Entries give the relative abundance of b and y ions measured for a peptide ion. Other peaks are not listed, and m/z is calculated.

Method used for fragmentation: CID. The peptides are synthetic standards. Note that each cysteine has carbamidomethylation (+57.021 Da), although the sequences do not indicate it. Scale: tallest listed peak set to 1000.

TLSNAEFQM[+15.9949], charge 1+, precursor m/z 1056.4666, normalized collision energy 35
294.112 (13) = y2
302.171 (5) = b3
416.214 (18) = b4
441.180 (777) = y3
487.251 (78) = b5
570.223 (268) = y4
616.294 (271) = b6
641.260 (302) = y5
755.303 (313) = y6
763.362 (551) = b7
842.335 (976) = y7
891.421 (1000) = b8
955.419 (23) = y8

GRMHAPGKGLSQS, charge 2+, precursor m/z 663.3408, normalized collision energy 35
214.130 (11) = b2
234.108 (9) = y2
321.140 (25) = y3
345.170 (36) = b3
418.221 (3) = b8²⁺
434.225 (16) = y4
446.732 (13) = b9²⁺
482.229 (271) = b4
491.246 (42) = y5
491.259 (42) = y10²⁺
503.274 (111) = b10²⁺
546.790 (147) = b11²⁺
553.266 (1000) = b5
556.779 (8) = y11²⁺
610.819 (718) = b12²⁺
619.341 (74) = y6
650.319 (61) = b6
676.362 (26) = y7
707.341 (57) = b7
773.415 (752) = y8
835.436 (387) = b8
844.452 (198) = y9
892.457 (46) = b9
981.511 (23) = y10
1005.541 (187) = b10
1092.573 (31) = b11
1112.552 (36) = y11

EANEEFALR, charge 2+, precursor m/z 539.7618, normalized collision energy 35
175.119 (314) = y1
201.087 (40) = b2
288.203 (548) = y2
315.130 (28) = b3
318.179 (7) = y5²⁺
359.240 (857) = y3
439.722 (248) = y7²⁺
444.173 (104) = b4
475.241 (48) = y8²⁺
506.309 (1000) = y4
573.215 (47) = b5
635.351 (826) = y5
720.284 (28) = b6
764.394 (163) = y6
791.321 (44) = b7
878.437 (170) = y7
904.405 (84) = b8
949.474 (7) = y8

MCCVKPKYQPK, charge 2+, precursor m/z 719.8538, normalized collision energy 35
244.166 (158) = y2
292.078 (171) = b2
372.224 (19) = y3
444.769 (5) = y7²⁺
452.109 (332) = b3
494.303 (7) = y8²⁺
534.245 (29) = b8²⁺
535.287 (90) = y4
551.177 (239) = b4
574.318 (229) = y9²⁺
598.275 (73) = b9²⁺
646.801 (99) = b10²⁺
654.334 (242) = y10²⁺
663.382 (52) = y5
679.272 (74) = b5
760.435 (1000) = y6
776.325 (18) = b6
888.530 (419) = y7
904.420 (101) = b7
987.599 (173) = y8
1067.484 (115) = b8
1147.629 (218) = y9
1195.542 (798) = b9
1292.595 (5) = b10
1307.660 (5) = y10

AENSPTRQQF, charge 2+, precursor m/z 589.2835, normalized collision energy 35
166.086 (6) = y1
201.087 (62) = b2
294.145 (55) = y2
315.130 (50) = b3
340.180 (4) = y5²⁺
378.685 (6) = b7²⁺
388.706 (84) = y6²⁺
402.162 (171) = b4
422.203 (79) = y3
432.222 (10) = y7²⁺
442.715 (65) = b8²⁺
489.244 (422) = y8²⁺
506.744 (1000) = b9²⁺
553.765 (20) = y9²⁺
578.305 (62) = y4
600.262 (20) = b6
679.352 (32) = y5
756.363 (349) = b7
776.405 (506) = y6
863.437 (122) = y7
884.422 (214) = b8
977.480 (75) = y8
1012.481 (43) = b9
1106.522 (1) = y9

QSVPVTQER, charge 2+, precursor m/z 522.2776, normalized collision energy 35
175.119 (18) = y1
216.098 (72) = b2
267.138 (2) = y4²⁺
304.162 (51) = y2
315.166 (179) = b3
365.198 (1000) = y6²⁺
412.219 (3) = b4
414.732 (64) = y7²⁺
432.220 (59) = y3
458.248 (5) = y8²⁺
511.287 (5) = b5
533.268 (272) = y4
612.335 (3) = b6
632.336 (39) = y5
729.389 (695) = y6
740.394 (4) = b7
828.457 (53) = y7
869.436 (6) = b8
915.489 (6) = y8

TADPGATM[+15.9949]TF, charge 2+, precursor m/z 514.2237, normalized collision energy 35
166.086 (148) = y1
173.092 (103) = b2
267.134 (227) = y2
288.119 (586) = b3
385.172 (49) = b4
414.169 (200) = y3
442.193 (112) = b5
513.230 (4) = b6
586.254 (56) = y5
614.278 (202) = b7
643.276 (20) = y6
740.328 (1000) = y7
761.313 (221) = b8
855.355 (40) = y8
862.361 (269) = b9

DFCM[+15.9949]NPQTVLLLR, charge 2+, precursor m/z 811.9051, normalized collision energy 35
263.103 (6) = b2
288.203 (191) = y2
401.287 (404) = y3
423.133 (115) = b3
514.371 (1000) = y4
570.169 (85) = b4
613.440 (206) = y5
680.857 (844) = y11²⁺
684.212 (385) = b5
714.487 (228) = y6
754.392 (102) = y12²⁺
781.264 (95) = b6
842.546 (46) = y7
909.323 (85) = b7
939.599 (994) = y8
1010.371 (138) = b8
1053.641 (332) = y9
1109.439 (470) = b9
1200.677 (190) = y10
1222.523 (229) = b10
1335.607 (258) = b11
1360.708 (23) = y11
1448.691 (369) = b12

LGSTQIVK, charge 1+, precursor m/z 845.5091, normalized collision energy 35
246.181 (34) = y2
359.193 (275) = b4
359.265 (275) = y3
487.251 (595) = b5
487.324 (595) = y4
588.372 (212) = y5
600.335 (902) = b6
675.404 (527) = y6
699.404 (1000) = b7
732.425 (184) = y7

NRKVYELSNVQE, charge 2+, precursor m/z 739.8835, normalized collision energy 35
271.151 (64) = b2
276.119 (206) = y2
375.187 (62) = y3
399.246 (84) = b3
452.256 (19) = b7²⁺
489.230 (57) = y4
498.315 (319) = b4
552.793 (109) = b9²⁺
576.262 (152) = y5
602.328 (374) = b10²⁺
604.812 (8) = y10²⁺
661.378 (312) = b5
666.357 (1000) = b11²⁺
682.862 (25) = y11²⁺
689.346 (159) = y6
790.421 (380) = b6
818.389 (63) = y7
903.505 (688) = b7
981.452 (153) = y8
990.537 (193) = b8
1080.521 (16) = y9
1104.580 (213) = b9
1203.648 (778) = b10
1208.616 (42) = y10
1331.707 (9) = b11

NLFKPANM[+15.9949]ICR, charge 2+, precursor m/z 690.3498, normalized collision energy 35
228.134 (31) = b2
335.150 (9) = y2
336.197 (1) = b6²⁺
355.160 (1) = y5²⁺
375.203 (233) = b3
390.678 (2) = y6²⁺
393.219 (1) = b7²⁺
439.205 (34) = y7²⁺
448.234 (10) = y3
466.737 (2) = b8²⁺
503.252 (116) = y8²⁺
503.298 (116) = b4
523.279 (2) = b9²⁺
576.786 (163) = y9²⁺
595.269 (15) = y4
600.350 (14) = b5
603.294 (6) = b10²⁺
633.328 (24) = y10²⁺
671.388 (18) = b6
709.312 (21) = y5
780.349 (19) = y6
785.430 (7) = b7
877.402 (1000) = y7
932.466 (9) = b8
1005.497 (136) = y8
1045.550 (8) = b9
1152.565 (49) = y9
1205.581 (21) = b10
1265.649 (1) = y10

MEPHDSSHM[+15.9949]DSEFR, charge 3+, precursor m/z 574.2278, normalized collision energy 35
175.119 (4) = y1
226.119 (3) = y3²⁺
248.105 (1) = b4²⁺
261.090 (83) = b2
322.187 (89) = y2
327.148 (2) = y5²⁺
349.134 (1) = b6²⁺
358.143 (4) = b3
400.666 (18) = y6²⁺
451.230 (6) = y3
461.180 (20) = b8²⁺
469.195 (45) = y7²⁺
495.202 (10) = b4
512.711 (5) = y8²⁺
534.697 (29) = b9²⁺
538.262 (53) = y4
556.227 (95) = y9²⁺
592.211 (12) = b10²⁺
610.229 (17) = b5
613.741 (40) = y10²⁺
653.289 (29) = y5
682.270 (66) = y11²⁺
697.261 (2) = b6
700.248 (74) = b12²⁺
730.797 (1000) = y12²⁺
773.782 (6) = b13²⁺
784.293 (6) = b7
795.318 (25) = y13²⁺
800.324 (31) = y6
921.352 (28) = b8
937.383 (3) = y7
1024.415 (1) = y8
1111.447 (6) = y9
1183.414 (1) = b10
1226.474 (6) = y10
1270.446 (1) = b11
1363.533 (1) = y11

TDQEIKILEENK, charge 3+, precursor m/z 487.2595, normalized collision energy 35
147.113 (4) = y1
217.082 (106) = b2
260.124 (8) = y4²⁺
261.156 (39) = y2
316.666 (35) = y5²⁺
345.140 (19) = b3
358.185 (18) = b6²⁺
373.208 (37) = y6²⁺
390.198 (30) = y3
414.727 (48) = b7²⁺
437.256 (57) = y7²⁺
471.269 (38) = b8²⁺
474.183 (49) = b4
493.798 (86) = y8²⁺
519.241 (189) = y4
535.790 (16) = b9²⁺
558.319 (207) = y9²⁺
587.267 (61) = b5
600.311 (12) = b10²⁺
622.348 (1000) = y10²⁺
632.325 (108) = y5
679.862 (215) = y11²⁺
715.362 (34) = b6
745.409 (74) = y6
828.446 (42) = b7
873.504 (2) = y7
941.530 (6) = b8
986.588 (2) = y8
1070.573 (1) = b9
1199.615 (2) = b10

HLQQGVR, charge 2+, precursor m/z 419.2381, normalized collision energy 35
175.119 (98) = y1
230.137 (6) = y4²⁺
251.150 (676) = b2
274.187 (82) = y2
294.167 (15) = y5²⁺
331.209 (83) = y3
350.709 (25) = y6²⁺
379.209 (35) = b3
459.267 (207) = y4
507.267 (27) = b4
564.289 (29) = b5
587.326 (1000) = y5
663.357 (81) = b6
700.410 (482) = y6